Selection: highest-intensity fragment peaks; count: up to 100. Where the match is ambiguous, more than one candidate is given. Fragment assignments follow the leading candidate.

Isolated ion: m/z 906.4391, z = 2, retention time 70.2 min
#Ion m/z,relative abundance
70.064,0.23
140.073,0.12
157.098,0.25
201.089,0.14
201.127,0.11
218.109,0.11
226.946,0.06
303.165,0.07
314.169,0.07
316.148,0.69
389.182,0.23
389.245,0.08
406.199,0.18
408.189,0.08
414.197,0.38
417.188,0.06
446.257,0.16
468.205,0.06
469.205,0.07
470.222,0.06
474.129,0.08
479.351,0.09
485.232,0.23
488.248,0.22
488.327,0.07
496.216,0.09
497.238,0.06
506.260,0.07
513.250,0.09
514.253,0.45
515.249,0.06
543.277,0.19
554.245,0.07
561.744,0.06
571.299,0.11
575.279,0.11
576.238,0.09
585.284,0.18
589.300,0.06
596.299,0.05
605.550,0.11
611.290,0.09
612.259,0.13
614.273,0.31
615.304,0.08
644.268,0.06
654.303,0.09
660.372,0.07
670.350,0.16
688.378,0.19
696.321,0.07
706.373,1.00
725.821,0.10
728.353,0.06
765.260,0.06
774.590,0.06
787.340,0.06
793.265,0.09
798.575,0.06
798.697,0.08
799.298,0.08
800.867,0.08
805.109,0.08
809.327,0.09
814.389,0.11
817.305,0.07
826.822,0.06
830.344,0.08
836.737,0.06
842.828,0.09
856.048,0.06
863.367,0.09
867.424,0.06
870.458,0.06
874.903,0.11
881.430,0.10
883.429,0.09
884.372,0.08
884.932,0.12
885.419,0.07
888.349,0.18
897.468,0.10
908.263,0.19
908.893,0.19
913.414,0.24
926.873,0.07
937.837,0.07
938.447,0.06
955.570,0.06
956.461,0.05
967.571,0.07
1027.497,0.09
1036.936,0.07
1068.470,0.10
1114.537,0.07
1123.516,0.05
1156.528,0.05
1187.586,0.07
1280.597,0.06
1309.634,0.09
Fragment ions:
ion	m/z
y3	316.15
y6	585.28
y10	913.41
b1	157.10
b3	414.20
b4	485.23
b5	614.27
b9	956.46
b10	1027.50
b4-NH3	468.21
b8-H2O	881.43
b9-H2O	938.45
b13-H2O	1280.60
int AEL	314.17
immonium P	70.06
Ranked matches:
  (+43.01)-IEQAELTAGAEAAPTPEA, probability 0.90
Mods: carbamylation on the N-terminus
Formula: C76H122N20O31
Monoisotopic mass: 1810.8585 Da
Bonds covered: 9 of 17
Protein: Gas vesicle protein A (gvpA, P23761)
Species: Haloferax mediterranei
Precursor neutral mass: 1810.864 Da

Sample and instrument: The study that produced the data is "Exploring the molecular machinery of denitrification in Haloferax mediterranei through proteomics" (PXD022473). The sample material stems from Haloferax mediterranei ATCC 33500. Sample details: strain: R-4 (ATCC 33500); material: membrane fraction (detergent micelles); genotype: wild type; treatment: anaerobic with 50 mM nitrate (denitrifying); time: 6 days anaerobic incubation; medium: 20% salt water with 0.5% yeast extract; extract: Triton X-100 solubilised membrane proteins; method: reversed-phase peptide LC, positive ESI QTOF, Auto MS/MS. The digestion used trypsin. Fragmentation: CID.